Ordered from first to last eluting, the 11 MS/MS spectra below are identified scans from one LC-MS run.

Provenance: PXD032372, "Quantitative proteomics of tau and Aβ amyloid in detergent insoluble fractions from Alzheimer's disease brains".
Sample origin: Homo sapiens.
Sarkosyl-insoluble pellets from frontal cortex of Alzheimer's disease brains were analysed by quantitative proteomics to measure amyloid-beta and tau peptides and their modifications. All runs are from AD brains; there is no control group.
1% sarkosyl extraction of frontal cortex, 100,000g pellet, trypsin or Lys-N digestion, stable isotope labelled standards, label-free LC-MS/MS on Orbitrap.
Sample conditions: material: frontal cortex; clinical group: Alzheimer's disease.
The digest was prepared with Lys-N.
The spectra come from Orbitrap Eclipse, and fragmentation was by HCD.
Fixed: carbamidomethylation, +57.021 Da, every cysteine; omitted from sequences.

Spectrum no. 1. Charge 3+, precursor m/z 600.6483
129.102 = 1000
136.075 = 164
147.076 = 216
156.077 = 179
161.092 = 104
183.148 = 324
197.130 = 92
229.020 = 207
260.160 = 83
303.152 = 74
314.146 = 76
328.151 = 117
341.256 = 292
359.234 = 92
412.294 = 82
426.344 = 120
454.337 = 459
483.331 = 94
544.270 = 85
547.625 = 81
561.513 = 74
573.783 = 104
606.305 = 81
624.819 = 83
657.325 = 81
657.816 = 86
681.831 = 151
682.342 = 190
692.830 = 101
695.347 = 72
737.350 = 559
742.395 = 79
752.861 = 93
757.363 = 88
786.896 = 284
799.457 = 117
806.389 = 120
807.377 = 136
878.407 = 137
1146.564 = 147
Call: KVVPETPKDTRCVEAA
Reliability: probable
PTMs: only the fixed ones
Calculated mass: 1798.9247 Da
Precursor error: -0.9 ppm
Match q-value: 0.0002
Measured neutral mass: 1798.923 Da
Ion assignments: 737.350 is y13^2+, 786.896 is y14^2+, 1146.564 is y10, 806.389 is y7, 573.783 is y10^2+, 161.092 is y2

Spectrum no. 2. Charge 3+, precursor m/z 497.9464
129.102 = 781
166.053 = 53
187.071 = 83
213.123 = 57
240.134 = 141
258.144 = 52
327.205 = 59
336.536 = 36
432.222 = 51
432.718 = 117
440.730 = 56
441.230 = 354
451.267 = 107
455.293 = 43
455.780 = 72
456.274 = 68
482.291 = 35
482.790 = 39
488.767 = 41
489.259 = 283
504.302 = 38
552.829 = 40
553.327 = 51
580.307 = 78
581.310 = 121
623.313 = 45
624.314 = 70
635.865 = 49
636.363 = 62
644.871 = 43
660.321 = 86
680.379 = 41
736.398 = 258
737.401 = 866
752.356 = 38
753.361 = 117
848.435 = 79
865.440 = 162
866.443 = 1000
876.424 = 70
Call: KNIVTPRTPPPSQG
Reliability: probable
PTMs: none
Calculated mass: 1490.8205 Da
Precursor error: -2.1 ppm
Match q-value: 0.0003
Measured neutral mass: 1490.817 Da
Ion assignments: 187.071 is y2-17, 455.780 is b8^2+, 636.363 is b6-17, 327.205 is b6^2+, 553.327 is b10^2+ M+1, 635.865 is b12-18^2+, 455.293 is b4, 644.871 is b12^2+, 552.829 is b10^2+, 504.302 is b9^2+
Likely co-fragmented peptide: KEGVEYRI, charge 2, m/z 497.27; its peaks: 258.144 is b2, 451.267 is y3, 580.307 is y4, 736.398 is y6, 865.440 is y7

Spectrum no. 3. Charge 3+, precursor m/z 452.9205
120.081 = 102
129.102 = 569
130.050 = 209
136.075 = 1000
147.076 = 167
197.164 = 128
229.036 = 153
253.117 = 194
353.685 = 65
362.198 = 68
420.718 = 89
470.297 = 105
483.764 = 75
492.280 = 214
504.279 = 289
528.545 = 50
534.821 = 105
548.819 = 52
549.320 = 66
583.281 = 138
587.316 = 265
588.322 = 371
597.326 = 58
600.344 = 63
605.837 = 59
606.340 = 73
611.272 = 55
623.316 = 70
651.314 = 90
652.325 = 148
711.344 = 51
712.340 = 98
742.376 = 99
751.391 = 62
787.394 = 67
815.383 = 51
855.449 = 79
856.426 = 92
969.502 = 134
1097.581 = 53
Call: KIIDEIRDLNQ
Reliability: probable
PTMs: none
Calculated mass: 1355.7409 Da
Precursor error: -0.9 ppm
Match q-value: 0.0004
Measured neutral mass: 1355.740 Da
Ion assignments: 492.280 is b8^2+, 130.050 is y1-17, 147.076 is y1, 470.297 is b4, 483.764 is b8-17^2+, 606.340 is b10^2+ M+1, 549.320 is b9^2+ M+1, 605.837 is b10^2+, 597.326 is b10-17^2+, 548.819 is b9^2+

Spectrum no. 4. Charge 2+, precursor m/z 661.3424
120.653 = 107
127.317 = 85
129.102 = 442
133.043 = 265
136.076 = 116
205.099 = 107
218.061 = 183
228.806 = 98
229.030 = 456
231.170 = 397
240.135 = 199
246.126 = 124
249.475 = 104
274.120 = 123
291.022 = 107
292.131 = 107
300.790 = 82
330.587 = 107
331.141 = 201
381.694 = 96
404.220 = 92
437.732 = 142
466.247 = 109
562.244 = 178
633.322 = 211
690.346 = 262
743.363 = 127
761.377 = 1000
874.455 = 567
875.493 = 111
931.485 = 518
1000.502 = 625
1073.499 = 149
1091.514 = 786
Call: KSTSGGTAALGCLV
Reliability: probable
PTMs: only the fixed ones
Calculated mass: 1320.6708 Da
Precursor error: -0.4 ppm
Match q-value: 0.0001
Measured neutral mass: 1320.670 Da
Ion assignments: 761.377 is b9, 1091.514 is b12, 874.455 is b10, 931.485 is b11, 231.170 is y2, 133.043 is imm. C(cam), 690.346 is b8, 331.141 is int LGC, 218.061 is int GC, 1073.499 is b12-18, 437.732 is b10^2+, 743.363 is b9-18, 246.126 is int CL-28, 274.120 is int CL, 466.247 is b11^2+, 404.220 is b4

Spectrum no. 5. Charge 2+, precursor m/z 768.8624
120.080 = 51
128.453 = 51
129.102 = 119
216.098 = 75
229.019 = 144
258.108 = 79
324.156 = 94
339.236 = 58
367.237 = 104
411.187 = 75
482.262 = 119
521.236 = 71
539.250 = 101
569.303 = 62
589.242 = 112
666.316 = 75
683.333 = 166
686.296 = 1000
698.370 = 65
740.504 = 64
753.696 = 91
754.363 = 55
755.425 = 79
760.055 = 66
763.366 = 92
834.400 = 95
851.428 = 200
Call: PGLVDSNPAPPESQE
Reliability: probable
PTMs: none
Calculated mass: 1535.7104 Da
Precursor error: -0.1 ppm
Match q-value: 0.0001
Measured neutral mass: 1535.710 Da
Ion assignments: 686.296 is y6, 851.428 is b9, 683.333 is b7, 482.262 is b5, 589.242 is y5, 367.237 is b4, 539.250 is int PPESQ, 834.400 is b9-17, 324.156 is int PPE, 763.366 is b8-17, 258.108 is y2-18, 216.098 is int SQ, 666.316 is b7-17, 411.187 is int PPES, 569.303 is b6

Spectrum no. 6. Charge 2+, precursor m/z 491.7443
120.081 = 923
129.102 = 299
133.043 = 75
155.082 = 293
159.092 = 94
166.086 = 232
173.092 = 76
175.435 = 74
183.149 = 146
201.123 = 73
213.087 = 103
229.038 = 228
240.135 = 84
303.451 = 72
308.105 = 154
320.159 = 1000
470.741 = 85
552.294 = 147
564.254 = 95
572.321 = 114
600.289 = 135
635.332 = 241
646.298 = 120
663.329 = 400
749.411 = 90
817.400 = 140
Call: KQFCVPGF
Reliability: probable
PTMs: only the fixed ones
Calculated mass: 981.4742 Da
Precursor error: -0.2 ppm
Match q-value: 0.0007
Measured neutral mass: 981.474 Da
Ion assignments: 320.159 is y3, 120.081 is imm. F, 663.329 is b5, 155.082 is int PG, 635.332 is a5, 166.086 is y1, 308.105 is int FC, 817.400 is b7, 646.298 is b5-17, 564.254 is b4, 240.135 is b2-17, 133.043 is imm. C(cam)

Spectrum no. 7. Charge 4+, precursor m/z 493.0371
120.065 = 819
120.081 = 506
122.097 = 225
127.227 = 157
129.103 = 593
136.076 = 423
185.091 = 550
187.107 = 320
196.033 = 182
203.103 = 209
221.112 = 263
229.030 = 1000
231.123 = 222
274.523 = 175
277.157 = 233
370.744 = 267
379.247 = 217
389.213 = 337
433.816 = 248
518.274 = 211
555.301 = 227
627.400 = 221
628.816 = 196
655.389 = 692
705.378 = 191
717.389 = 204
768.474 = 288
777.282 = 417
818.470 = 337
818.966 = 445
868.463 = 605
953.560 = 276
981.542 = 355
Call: KHIYLLPSGRINVSGLTT
Reliability: probable
PTMs: none
Calculated mass: 1968.1156 Da
Precursor error: +1.9 ppm
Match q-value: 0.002
Measured neutral mass: 1968.119 Da
Ion assignments: 120.065 is y1, 655.389 is b5, 818.966 is b15^2+ M+1, 136.076 is imm. Y, 818.470 is b15^2+, 768.474 is b6, 221.112 is y2, 627.400 is a5, 379.247 is b3, 203.103 is y2-18

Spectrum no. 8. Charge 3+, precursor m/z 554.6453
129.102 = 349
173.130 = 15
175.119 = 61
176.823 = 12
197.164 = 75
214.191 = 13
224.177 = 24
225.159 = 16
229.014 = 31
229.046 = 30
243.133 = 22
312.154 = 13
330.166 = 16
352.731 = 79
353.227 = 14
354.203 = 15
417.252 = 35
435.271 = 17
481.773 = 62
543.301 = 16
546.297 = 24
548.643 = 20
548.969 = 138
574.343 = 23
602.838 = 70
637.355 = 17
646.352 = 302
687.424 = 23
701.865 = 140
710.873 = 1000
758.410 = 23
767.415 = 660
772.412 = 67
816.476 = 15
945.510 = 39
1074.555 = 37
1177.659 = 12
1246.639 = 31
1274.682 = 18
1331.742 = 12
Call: KIESLEEEIRFLR
Reliability: confident
PTMs: none
Calculated mass: 1660.9148 Da
Precursor error: -0.5 ppm
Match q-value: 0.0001
Measured neutral mass: 1660.914 Da
Ion assignments: 710.873 is y11^2+, 767.415 is y12^2+, 646.352 is y10^2+, 701.865 is y11-18^2+, 548.969 is prec-17^3+, 352.731 is y5^2+, 602.838 is y9^2+, 481.773 is y7^2+, 175.119 is y1, 945.510 is y7-17, 1074.555 is y8-17, 417.252 is y6^2+, 546.297 is y8^2+, 224.177 is b2-18, 687.424 is y5-17, 758.410 is y12-18^2+, 574.343 is y4-17, 243.133 is int IE, 548.643 is prec-18^3+, 1274.682 is y10-17, 435.271 is y3, 330.166 is int IES, 225.159 is b2-17, 816.476 is y6-17, 354.203 is b3-17, 214.191 is a2, 312.154 is int IES-18

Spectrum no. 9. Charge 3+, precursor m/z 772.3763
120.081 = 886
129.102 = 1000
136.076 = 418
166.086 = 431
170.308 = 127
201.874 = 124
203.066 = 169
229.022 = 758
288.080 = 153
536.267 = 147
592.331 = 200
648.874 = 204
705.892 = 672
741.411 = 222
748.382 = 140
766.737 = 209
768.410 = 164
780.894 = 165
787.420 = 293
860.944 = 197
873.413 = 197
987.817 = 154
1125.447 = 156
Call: KFPNRLNLEAINYM[Oxidation]AADGDF
Reliability: probable
PTMs: oxidation on M14
Calculated mass: 2314.1052 Da
Precursor error: +0.8 ppm
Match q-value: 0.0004
Measured neutral mass: 2314.107 Da
Ion assignments: 120.081 is imm. F, 705.892 is b12^2+, 166.086 is y1, 136.076 is imm. Y, 787.420 is b13^2+, 648.874 is b11^2+, 592.331 is b10^2+, 860.944 is b14^2+, 288.080 is int DGD

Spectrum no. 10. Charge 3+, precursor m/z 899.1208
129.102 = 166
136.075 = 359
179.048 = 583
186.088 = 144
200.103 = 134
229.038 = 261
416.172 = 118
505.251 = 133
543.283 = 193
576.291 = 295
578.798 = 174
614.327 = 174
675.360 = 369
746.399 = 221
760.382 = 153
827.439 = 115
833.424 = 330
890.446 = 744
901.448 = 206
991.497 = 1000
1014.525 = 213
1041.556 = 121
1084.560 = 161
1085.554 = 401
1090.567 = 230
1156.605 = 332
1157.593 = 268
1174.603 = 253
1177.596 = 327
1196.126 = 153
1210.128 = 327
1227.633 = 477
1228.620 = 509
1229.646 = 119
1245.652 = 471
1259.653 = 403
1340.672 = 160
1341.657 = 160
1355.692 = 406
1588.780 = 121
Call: [Acetyl]-SGQTLTDRIAAAQYSVTGSAVARAVC
Reliability: confident
PTMs: acetylation on the N-terminus
Calculated mass: 2694.3395 Da
Precursor error: +0.4 ppm
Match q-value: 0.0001
Measured neutral mass: 2694.341 Da
Ion assignments: 991.497 is y10, 890.446 is y9, 179.048 is y1, 1227.633 is b12, 1355.692 is b13, 1085.554 is b10, 675.360 is y6, 136.075 is imm. Y, 1156.605 is b11, 833.424 is y8, 1177.596 is y12, 576.291 is y5, 1090.567 is y11, 746.399 is y7, 1014.525 is b9, 901.448 is b8, 543.283 is b10^2+, 578.798 is b11^2+, 614.327 is b12^2+, 1340.672 is y13, 186.088 is int GQ, 200.103 is int AQ, 505.251 is y4, 1588.780 is b15-17, 416.172 is b4

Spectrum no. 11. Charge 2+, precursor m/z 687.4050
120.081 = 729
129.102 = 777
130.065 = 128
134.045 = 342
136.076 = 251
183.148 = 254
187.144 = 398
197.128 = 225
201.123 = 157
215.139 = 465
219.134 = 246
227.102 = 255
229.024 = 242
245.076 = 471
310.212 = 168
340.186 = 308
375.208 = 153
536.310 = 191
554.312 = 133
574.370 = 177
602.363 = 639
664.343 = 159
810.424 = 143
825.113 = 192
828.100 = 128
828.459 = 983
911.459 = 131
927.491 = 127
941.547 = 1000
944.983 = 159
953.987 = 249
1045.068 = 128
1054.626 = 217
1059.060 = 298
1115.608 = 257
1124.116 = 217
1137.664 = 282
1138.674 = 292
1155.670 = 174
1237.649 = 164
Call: KVNFLPEIITLS
Reliability: probable
PTMs: none
Calculated mass: 1372.7966 Da
Precursor error: -0.8 ppm
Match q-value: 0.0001
Measured neutral mass: 1372.795 Da
Ion assignments: 941.547 is b8, 828.459 is b7, 120.081 is imm. F, 602.363 is b5, 340.186 is int LPE, 1138.674 is b10-18 M+1, 1137.664 is b10-18, 219.134 is y2, 1054.626 is b9, 574.370 is a5, 1155.670 is b10, 201.123 is y2-18